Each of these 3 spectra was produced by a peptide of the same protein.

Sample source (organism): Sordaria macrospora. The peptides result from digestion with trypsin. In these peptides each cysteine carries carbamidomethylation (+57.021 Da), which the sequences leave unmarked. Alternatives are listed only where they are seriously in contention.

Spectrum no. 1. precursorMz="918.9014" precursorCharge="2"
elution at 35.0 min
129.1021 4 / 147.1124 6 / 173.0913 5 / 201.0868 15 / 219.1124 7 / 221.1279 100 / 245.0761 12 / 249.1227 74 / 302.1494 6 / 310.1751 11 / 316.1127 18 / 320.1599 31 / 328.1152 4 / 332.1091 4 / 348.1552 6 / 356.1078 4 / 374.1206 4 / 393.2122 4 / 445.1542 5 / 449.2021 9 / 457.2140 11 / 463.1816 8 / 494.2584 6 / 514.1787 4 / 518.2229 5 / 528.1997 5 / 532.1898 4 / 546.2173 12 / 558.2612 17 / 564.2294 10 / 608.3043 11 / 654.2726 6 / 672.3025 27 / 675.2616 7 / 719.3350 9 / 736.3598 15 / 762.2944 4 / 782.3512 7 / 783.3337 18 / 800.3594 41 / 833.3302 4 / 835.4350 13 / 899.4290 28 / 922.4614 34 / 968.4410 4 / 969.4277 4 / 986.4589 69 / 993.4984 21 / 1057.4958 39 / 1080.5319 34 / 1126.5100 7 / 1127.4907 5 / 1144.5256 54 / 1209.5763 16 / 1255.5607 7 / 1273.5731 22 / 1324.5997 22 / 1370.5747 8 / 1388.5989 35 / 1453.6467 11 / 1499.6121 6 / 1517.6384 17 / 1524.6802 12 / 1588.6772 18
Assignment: TFAEDESASVQNTM(+15.99)YK
Confidence in the match: secure
Peak identities:
- 147.1124: y(1)
- 310.1751: y(2)
- 457.2140: y(3)
- 558.2612: y(4)
- 672.3025: y(5)
- 800.3594: y(6)
- 899.4290: y(7)
- 986.4589: y(8)
- 1057.4958: y(9)
- 1144.5256: y(10)
- 1273.5731: y(11)
- 1388.5989: y(12)
- 1517.6384: y(13)
- 1588.6772: y(14)
- 249.1227: b(2)
- 320.1599: b(3)
- 449.2021: b(4)
- 564.2294: b(5)
- 129.1021: y(1)-H2O
- 393.2122: y(3)-CH4SO
- 494.2584: y(4)-CH4SO
- 608.3043: y(5)-CH4SO
- 736.3598: y(6)-CH4SO
- 782.3512: y(6)-H2O
- 783.3337: y(6)-NH3
- 835.4350: y(7)-CH4SO
- 922.4614: y(8)-CH4SO
- 968.4410: y(8)-H2O
- 969.4277: y(8)-NH3
- 993.4984: y(9)-CH4SO
- 1080.5319: y(10)-CH4SO
- 1126.5100: y(10)-H2O
- 1209.5763: y(11)-CH4SO
- 1255.5607: y(11)-H2O
- 1324.5997: y(12)-CH4SO
- 1370.5747: y(12)-H2O
- 1453.6467: y(13)-CH4SO
- 1524.6802: y(14)-CH4SO
- 302.1494: b(3)-H2O
- 546.2173: b(5)-H2O
- 675.2616: b(6)-H2O
- 762.2944: b(7)-H2O
- 833.3302: b(8)-H2O
- 221.1279: a(2)
- 173.0913: AE-CO internal
- 201.0868: AE internal
- 219.1124: FA internal
- 245.0761: ED internal
- 316.1127: AED internal
- 332.1091: DES internal
- 348.1552: FAE internal
- 356.1078: EDE-H2O internal
- 374.1206: EDE internal
- 445.1542: AEDE internal
- 463.1816: FAED internal

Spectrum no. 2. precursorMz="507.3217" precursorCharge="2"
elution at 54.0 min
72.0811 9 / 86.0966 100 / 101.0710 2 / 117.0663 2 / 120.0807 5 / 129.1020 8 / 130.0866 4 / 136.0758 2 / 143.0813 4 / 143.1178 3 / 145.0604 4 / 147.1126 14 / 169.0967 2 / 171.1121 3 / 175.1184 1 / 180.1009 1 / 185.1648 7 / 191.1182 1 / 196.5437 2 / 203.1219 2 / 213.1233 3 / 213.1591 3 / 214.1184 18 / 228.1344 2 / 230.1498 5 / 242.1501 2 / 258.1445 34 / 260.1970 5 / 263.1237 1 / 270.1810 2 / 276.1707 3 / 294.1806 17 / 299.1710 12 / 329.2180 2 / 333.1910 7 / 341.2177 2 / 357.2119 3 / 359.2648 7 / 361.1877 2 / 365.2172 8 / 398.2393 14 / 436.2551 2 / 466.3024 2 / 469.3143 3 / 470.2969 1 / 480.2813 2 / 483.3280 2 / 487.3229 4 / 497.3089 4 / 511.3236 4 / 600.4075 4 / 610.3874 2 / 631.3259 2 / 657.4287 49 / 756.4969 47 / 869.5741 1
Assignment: SGIVGLQVLK
Confidence in the match: secure
Peak identities:
- 147.1126: y(1)
- 260.1970: y(2)
- 359.2648: y(3)
- 487.3229: y(4)
- 600.4075: y(5)
- 657.4287: y(6)
- 329.2180: y(6)++
- 756.4969: y(7)
- 869.5741: y(8)
- 145.0604: b(2)
- 258.1445: b(3)
- 357.2119: b(4)
- 129.1020: y(1)-H2O
- 130.0866: y(1)-NH3
- 469.3143: y(4)-H2O
- 470.2969: y(4)-NH3
- 117.0663: a(2)
- 230.1498: a(3)
- 143.1178: GI-CO internal
- 171.1121: GI internal
- 185.1648: IV-CO internal
- 213.1591: IV internal
- 228.1344: QV internal
- 242.1501: LQ internal
- 270.1810: GIV internal
- 299.1710: GLQ internal
- 341.2177: LQV internal
- 398.2393: VGLQ internal
- 72.0811: imm. V
- 86.0966: imm. L/I
- 101.0710: imm. Q

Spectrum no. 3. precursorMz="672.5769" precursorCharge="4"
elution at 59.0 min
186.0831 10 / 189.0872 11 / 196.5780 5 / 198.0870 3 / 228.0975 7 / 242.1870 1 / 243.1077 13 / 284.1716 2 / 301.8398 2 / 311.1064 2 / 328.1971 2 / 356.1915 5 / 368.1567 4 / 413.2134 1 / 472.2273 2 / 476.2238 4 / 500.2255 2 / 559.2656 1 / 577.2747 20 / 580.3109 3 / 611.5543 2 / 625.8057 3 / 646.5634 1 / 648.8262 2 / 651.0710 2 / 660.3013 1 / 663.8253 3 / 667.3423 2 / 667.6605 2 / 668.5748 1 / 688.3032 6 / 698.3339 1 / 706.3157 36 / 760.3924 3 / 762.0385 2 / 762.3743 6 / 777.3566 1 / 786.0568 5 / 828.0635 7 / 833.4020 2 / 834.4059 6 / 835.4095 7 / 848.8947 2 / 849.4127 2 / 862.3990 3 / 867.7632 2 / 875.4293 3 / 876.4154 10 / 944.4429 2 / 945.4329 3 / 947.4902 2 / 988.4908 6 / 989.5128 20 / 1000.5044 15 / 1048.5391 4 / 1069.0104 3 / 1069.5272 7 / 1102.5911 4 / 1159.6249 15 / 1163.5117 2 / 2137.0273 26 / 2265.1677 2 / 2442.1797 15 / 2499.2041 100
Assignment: STGSAFHGFVRDEFTTLKETWDR
Confidence in the match: secure
Peak identities:
- 476.2238: y(3)
- 577.2747: y(4)
- 706.3157: y(5)
- 834.4059: y(6)
- 947.4902: y(7)
- 1048.5391: y(8)
- 648.8262: y(10)++
- 1000.5044: y(16)++
- 667.3423: y(16)+++
- 2137.0273: y(17)
- 1069.0104: y(17)++
- 762.0385: y(18)+++
- 2442.1797: y(20)
- 2499.2041: y(21)
- 189.0872: b(2)
- 688.3032: b(7)
- 559.2656: y(4)-H2O
- 228.0975: b(3)-H2O
- 862.3990: b(16)-NH3++
- 242.1870: LK internal
- 762.3743: y(18)+++ 13C

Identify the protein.
Uricase (SMACR_02127, A0A8S8ZWE1).

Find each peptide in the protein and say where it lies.
SGIVGLQVLK (157-166), STGSAFHGFVRDEFTTLKETWDR (167-189), TFAEDESASVQNTMYK (231-246).

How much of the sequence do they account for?
The coverage comes to 49 of 308 residues, or 16%.